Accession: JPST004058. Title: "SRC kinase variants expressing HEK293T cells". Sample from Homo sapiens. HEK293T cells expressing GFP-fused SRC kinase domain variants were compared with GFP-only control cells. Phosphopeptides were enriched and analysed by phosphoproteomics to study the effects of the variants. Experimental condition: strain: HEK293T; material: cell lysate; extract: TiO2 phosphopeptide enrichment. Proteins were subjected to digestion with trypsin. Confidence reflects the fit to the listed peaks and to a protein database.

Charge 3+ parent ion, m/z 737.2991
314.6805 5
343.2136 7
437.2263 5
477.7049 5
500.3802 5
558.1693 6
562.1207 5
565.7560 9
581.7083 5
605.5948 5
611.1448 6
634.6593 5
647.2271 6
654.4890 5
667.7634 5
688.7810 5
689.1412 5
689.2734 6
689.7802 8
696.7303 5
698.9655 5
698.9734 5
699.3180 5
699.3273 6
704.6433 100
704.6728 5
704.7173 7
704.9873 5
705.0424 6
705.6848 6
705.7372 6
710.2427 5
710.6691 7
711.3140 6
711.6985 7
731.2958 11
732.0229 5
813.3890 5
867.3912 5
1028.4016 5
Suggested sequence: RGLLY(+79.97)DS(+79.97)DEEDEERPAR [good]
Monoisotopic mass: 2208.8726 Da
Mass error: +1.3 ppm
Intensity explained: 43%
Cleavages seen: 3 of 16
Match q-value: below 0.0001
From protein: DNA replication licensing factor MCM2 (MCM2, P49736)
Neutral mass: 2208.875 Da
Order not fixed by the main ion series: R1-D8, E9-E12, E13-R14, P15-R17
Annotation: 704.6433 -> p-H3PO4 3+ | 731.2958 -> p-H2O 3+ | 565.7560 -> y9 2+ | 343.2136 -> y3 | 314.6805 -> y5 2+ | 867.3912 -> b7-H3PO4